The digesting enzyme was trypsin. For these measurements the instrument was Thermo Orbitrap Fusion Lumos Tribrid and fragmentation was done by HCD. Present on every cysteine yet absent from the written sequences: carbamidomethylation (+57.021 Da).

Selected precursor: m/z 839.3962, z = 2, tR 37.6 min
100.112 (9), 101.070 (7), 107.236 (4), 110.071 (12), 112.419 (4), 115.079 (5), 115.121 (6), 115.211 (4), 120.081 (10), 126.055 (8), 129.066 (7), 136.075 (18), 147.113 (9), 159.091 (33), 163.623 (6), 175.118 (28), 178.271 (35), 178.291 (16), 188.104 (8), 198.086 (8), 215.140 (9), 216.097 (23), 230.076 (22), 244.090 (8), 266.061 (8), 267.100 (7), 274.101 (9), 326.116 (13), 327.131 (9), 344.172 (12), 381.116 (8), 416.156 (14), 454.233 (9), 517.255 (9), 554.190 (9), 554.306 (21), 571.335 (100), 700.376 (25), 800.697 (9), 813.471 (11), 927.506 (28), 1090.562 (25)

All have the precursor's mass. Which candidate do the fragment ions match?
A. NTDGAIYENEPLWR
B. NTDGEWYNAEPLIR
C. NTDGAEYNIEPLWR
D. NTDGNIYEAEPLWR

Select C (NTDGAEYNIEPLWR).

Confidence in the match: high, 99%
Annotation: 175.118 -> y1 +R | 571.335 -> y4 +PLW | 700.376 -> y5 +E | 813.471 -> y6 +I | 927.506 -> y7 +N | 1090.562 -> y8 +Y | 216.097 -> b2 +NT | 344.172 -> y2-NH3 | 554.306 -> y4-NH3 | 198.086 -> b2-H2O | 188.104 -> a2 | 101.070 -> GA-CO internal | 129.066 -> GA internal | 244.090 -> DGA internal | 274.101 -> TDG internal | 136.075 -> immonium Y | 159.091 -> immonium W